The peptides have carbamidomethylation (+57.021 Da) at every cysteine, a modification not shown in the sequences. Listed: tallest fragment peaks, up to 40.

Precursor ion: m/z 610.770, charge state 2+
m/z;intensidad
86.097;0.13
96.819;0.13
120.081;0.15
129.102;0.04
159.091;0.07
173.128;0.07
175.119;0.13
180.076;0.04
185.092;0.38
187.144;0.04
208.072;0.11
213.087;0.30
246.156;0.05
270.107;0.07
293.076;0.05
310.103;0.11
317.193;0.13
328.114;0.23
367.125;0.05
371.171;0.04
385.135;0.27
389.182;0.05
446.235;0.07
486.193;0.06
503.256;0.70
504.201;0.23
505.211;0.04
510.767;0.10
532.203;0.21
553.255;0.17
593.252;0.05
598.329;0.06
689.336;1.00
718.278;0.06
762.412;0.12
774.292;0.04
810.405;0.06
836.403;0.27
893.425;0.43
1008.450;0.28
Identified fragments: y1 175.119 | y2 246.156 | y3 317.193 | y4 446.235 | y5 503.256 | y6 689.336 | y7 836.403 | y8 893.425 | y9 1008.450 | y10²⁺ 553.255 | b2 213.087 | b3 328.114 | b4 385.135 | b5 532.203 | b6 718.278 | b3-H2O 310.103 | b4-H2O 367.125 | a2 185.092 | internal-PDG 270.107 | immonium F 120.081 | immonium W 159.091
Candidate peptides: {"DPDGFWGEAAR": "confident, 99%"}
Theoretical neutral mass: 1219.5258 Da | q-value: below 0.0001 | Measured neutral mass: 1219.525 Da | Order not fixed by the main ion series: none

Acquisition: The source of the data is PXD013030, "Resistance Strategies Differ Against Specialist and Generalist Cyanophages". The sample: organism: Synechococcus; treatment: uninfected. Protein cleavage by trypsin. Setup: Q Exactive, HCD.